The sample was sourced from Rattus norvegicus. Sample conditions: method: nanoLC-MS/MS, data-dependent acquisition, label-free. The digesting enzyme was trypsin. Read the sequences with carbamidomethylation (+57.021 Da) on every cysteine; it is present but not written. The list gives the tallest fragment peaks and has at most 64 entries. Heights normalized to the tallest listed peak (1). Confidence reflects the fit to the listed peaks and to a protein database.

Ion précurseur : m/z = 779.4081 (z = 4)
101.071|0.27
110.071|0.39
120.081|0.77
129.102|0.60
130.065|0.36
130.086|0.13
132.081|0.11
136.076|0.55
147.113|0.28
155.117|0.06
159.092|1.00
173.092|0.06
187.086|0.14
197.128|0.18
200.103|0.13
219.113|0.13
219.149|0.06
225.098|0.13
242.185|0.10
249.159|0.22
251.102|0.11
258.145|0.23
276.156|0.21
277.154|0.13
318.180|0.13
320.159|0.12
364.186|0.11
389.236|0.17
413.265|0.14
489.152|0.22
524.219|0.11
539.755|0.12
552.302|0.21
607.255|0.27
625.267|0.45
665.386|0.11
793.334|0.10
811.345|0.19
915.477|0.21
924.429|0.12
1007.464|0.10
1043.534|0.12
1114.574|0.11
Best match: HSQGNTWLTAFVLKAFAQAQSYIYIEK
How sure: confident
Modifications: none
Chemical formula: C146H216N36O40
Error: +1.9 ppm
Share of listed intensity explained: 87%
Bonds covered: 13 of 26
Residues the ladder does not order: H1-S2, Q3-N5, T9-Q18, S21-Y22
Labelled peaks:
m/z 101.071: Imm-Q
m/z 110.071: Imm-H
m/z 120.081: Imm-F
m/z 129.102: y1-H2O
m/z 130.086: y1-NH3
m/z 136.076: Imm-Y
m/z 147.113: y1
m/z 159.092: Imm-W
m/z 173.092: int TA
m/z 200.103: int AQ
m/z 219.113: int AF
m/z 225.098: b2
m/z 242.185: int LK
m/z 249.159: int YI-CO
m/z 251.102: int SY
m/z 258.145: y2-H2O
m/z 276.156: y2
m/z 277.154: int YI
m/z 318.180: int AFV
m/z 320.159: int TAF
m/z 364.186: int SYI
m/z 389.236: y3
m/z 524.219: b5
m/z 539.755: b10-H2O++
m/z 552.302: y4
m/z 607.255: b6-H2O
m/z 625.267: b6
m/z 665.386: y5
m/z 793.334: b7-H2O
m/z 811.345: b7
m/z 915.477: y7
m/z 924.429: b8
m/z 1007.464: b9-H2O
m/z 1043.534: y8
m/z 1114.574: y9